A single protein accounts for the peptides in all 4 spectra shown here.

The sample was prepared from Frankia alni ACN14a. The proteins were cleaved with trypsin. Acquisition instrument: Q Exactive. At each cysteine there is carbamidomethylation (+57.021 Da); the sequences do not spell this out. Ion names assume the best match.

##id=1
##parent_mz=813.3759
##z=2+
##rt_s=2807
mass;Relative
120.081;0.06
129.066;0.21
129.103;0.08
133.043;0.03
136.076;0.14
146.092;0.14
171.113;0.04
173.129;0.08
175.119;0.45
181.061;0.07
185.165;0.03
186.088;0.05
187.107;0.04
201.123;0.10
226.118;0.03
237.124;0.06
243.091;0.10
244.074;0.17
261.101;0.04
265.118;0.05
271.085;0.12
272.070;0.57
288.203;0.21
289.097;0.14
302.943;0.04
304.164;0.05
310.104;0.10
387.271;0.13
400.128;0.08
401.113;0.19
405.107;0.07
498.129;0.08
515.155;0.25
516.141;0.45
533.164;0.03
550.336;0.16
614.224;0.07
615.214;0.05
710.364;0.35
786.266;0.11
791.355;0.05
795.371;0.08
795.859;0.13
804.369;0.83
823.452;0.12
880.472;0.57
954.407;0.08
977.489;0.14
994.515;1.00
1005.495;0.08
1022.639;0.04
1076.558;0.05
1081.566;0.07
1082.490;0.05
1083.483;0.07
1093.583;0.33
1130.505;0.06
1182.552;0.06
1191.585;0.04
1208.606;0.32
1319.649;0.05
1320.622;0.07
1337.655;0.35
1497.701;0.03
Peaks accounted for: 133.043 -> C(cam) immonium | 136.076 -> Y immonium | 171.113 -> int GL | 175.119 -> y1 | 261.101 -> a2 | 271.085 -> b2-H2O | 272.070 -> b2-NH3 | 288.203 -> y2 | 289.097 -> b2 | 387.271 -> y3 | 400.128 -> b3-H2O | 401.113 -> b3-NH3 | 405.107 -> int CED | 515.155 -> b4-H2O | 516.141 -> b4-NH3 | 533.164 -> b4 | 550.336 -> y4 | 614.224 -> b5-H2O | 615.214 -> b5-NH3 | 710.364 -> y5 | 786.266 -> b7-NH3 | 804.369 -> parent-H2O++ | 823.452 -> y6 | 880.472 -> y7 | 977.489 -> y8-NH3 | 994.515 -> y8 | 1076.558 -> y9-NH3 | 1093.583 -> y9 | 1191.585 -> y10-NH3 | 1208.606 -> y10 | 1319.649 -> y11-H2O | 1320.622 -> y11-NH3 | 1337.655 -> y11
Interpretation: QCEDVNGLCYVIR (firm)

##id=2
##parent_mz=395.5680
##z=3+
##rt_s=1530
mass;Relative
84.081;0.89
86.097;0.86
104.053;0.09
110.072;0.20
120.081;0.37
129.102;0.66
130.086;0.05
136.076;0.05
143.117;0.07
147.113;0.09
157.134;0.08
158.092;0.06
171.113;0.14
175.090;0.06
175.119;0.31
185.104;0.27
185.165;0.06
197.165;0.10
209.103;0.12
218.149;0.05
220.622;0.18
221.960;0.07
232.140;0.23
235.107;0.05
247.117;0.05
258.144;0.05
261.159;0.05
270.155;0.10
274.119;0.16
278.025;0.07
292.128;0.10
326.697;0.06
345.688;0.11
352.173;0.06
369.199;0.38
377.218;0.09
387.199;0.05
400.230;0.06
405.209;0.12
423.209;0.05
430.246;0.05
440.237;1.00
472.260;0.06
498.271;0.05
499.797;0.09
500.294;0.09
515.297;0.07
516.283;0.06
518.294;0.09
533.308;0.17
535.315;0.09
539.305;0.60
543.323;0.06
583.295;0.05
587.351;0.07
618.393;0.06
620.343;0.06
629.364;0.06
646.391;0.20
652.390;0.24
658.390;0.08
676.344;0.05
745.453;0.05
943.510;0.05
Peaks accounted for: 84.081 -> K-NH3 immonium | 86.097 -> L/I immonium | 110.072 -> H immonium | 120.081 -> F immonium | 143.117 -> int LG-CO | 158.092 -> y1-NH3 | 171.113 -> int LG | 175.119 -> y1 | 185.104 -> y3++ | 209.103 -> int AH | 220.622 -> y4++ | 232.140 -> y2 | 235.107 -> int SF | 258.144 -> int LGS | 261.159 -> int FL | 270.155 -> y5++ | 274.119 -> int GSF-H2O | 292.128 -> int GSF | 326.697 -> y6++ | 352.173 -> y3-NH3 | 369.199 -> y3 | 400.230 -> y7++ | 423.209 -> y4-NH3 | 440.237 -> y4 | 472.260 -> y9++ | 515.297 -> b5-H2O | 516.283 -> b5-NH3 | 533.308 -> b5 | 539.305 -> y5 | 618.393 -> a6 | 629.364 -> b6-NH3 | 646.391 -> b6 | 652.390 -> y6 | 745.453 -> b7 | 943.510 -> y9
Interpretation: KLGSFLVAHGR (firm)

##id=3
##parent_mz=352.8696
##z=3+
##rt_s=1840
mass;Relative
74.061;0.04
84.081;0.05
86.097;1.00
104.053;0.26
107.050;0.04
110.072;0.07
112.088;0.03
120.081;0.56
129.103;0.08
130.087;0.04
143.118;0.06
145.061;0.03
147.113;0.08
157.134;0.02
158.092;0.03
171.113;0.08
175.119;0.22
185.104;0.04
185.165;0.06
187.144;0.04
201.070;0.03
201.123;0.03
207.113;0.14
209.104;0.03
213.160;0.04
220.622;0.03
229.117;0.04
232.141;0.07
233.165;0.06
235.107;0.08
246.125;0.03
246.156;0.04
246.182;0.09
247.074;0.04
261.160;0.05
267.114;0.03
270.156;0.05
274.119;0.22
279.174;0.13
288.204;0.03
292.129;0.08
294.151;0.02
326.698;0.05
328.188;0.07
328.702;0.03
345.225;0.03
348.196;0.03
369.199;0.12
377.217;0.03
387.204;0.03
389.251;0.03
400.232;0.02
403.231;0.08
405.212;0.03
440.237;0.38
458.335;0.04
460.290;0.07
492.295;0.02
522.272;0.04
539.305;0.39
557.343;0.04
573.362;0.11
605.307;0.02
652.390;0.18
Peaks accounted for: 86.097 -> L/I immonium | 110.072 -> H immonium | 112.088 -> R-NH3 immonium | 120.081 -> F immonium | 143.118 -> a2 | 145.061 -> int GS | 158.092 -> y1-NH3 | 171.113 -> b2 | 175.119 -> y1 | 185.104 -> y3++ | 185.165 -> int LV-CO | 207.113 -> int SF-CO | 209.104 -> int AH | 213.160 -> int LV | 220.622 -> y4++ | 232.141 -> y2 | 233.165 -> int FL-CO | 235.107 -> int SF | 261.160 -> int FL | 270.156 -> y5++ | 274.119 -> int GSF-H2O | 292.129 -> int GSF | 326.698 -> y6++ | 369.199 -> y3 | 377.217 -> a4 | 387.204 -> b4-H2O | 400.232 -> y7++ | 405.212 -> b4 | 440.237 -> y4 | 539.305 -> y5 | 652.390 -> y6
Interpretation: LGSFLVAHGR (firm)

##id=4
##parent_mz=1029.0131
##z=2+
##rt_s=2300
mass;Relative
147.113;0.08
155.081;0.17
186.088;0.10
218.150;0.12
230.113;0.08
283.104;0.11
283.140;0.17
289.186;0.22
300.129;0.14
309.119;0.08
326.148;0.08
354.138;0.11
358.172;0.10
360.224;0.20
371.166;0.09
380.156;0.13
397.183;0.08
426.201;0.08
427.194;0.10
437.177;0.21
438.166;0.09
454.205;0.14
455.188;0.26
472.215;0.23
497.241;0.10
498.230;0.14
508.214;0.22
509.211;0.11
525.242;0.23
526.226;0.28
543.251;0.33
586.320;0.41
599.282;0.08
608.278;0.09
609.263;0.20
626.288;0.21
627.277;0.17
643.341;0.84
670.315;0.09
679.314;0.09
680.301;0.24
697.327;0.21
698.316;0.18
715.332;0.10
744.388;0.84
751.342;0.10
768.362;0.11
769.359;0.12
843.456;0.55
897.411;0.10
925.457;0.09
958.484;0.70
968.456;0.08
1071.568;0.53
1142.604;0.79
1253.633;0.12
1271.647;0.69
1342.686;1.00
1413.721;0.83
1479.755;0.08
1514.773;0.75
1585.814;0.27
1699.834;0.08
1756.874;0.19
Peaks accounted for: 147.113 -> y1 | 155.081 -> b2-H2O | 186.088 -> int QG | 218.150 -> y2 | 230.113 -> int TQ | 283.140 -> b3-H2O | 289.186 -> y3 | 300.129 -> int QGN | 358.172 -> b4 | 360.224 -> y4 | 371.166 -> int QGNA | 454.205 -> b5-H2O | 455.188 -> b5-NH3 | 472.215 -> b5 | 525.242 -> b6-H2O | 526.226 -> b6-NH3 | 543.251 -> b6 | 586.320 -> y6 | 626.288 -> b7-H2O | 627.277 -> b7-NH3 | 643.341 -> y7 | 697.327 -> b8-H2O | 698.316 -> b8-NH3 | 715.332 -> b8 | 744.388 -> y8 | 768.362 -> b9-H2O | 843.456 -> y9 | 897.411 -> b10-H2O | 958.484 -> y10 | 1071.568 -> y11 | 1142.604 -> y12 | 1253.633 -> y13-H2O | 1271.647 -> y13 | 1342.686 -> y14 | 1413.721 -> y15 | 1514.773 -> y16 | 1585.814 -> y17 | 1756.874 -> y19
Interpretation: ATQGNATAAEALDVTGPEAAAK (firm)

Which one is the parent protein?
GH26 domain-containing protein (FRAAL5891, Q0RDF3).

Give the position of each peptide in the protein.
ATQGNATAAEALDVTGPEAAAK (181-202), KLGSFLVAHGR (446-456), LGSFLVAHGR (447-456), QCEDVNGLCYVIR (553-565).

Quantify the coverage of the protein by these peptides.
46 of 650 residues, which is 7%.